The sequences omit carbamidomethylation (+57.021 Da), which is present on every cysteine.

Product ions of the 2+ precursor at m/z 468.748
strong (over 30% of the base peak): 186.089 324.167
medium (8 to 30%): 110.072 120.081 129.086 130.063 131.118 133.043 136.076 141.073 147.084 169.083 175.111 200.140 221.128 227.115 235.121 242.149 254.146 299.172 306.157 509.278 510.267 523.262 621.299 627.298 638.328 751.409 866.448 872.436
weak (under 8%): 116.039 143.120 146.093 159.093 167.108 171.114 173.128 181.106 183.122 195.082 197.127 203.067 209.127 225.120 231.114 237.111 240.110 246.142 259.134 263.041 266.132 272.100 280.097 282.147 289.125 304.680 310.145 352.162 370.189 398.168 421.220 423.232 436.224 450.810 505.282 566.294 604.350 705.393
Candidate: ANLQSVPHA, 99%
Modifications: none | Formula: C40H65N13O13 | Matched intensity: 40% | Bonds covered: 6 of 8 | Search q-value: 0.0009 | Source protein: Apolipoprotein L1 (APOL1, O14791) | Position in protein: 291-299 | Organism: Homo sapiens | Peptide ends: one end was not made by the enzyme | Order taken from the database: A1-N2, H8-A9
Matched peaks:
- y2, 227.115
- y3, 324.167
- y4, 423.232
- y5, 510.267
- y6, 638.328
- y7, 751.409
- b2, 186.089
- b3, 299.172
- y3-H2O, 306.157
- y6-NH3, 621.299
- b3-NH3, 282.147
- internal SVPH, 421.220
- immonium H, 110.072

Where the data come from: The sample was sourced from Homo sapiens. Recorded for this sample: material: amniotic fluid. The sample was digested using trypsin. Instrument = Orbitrap Exploris 480.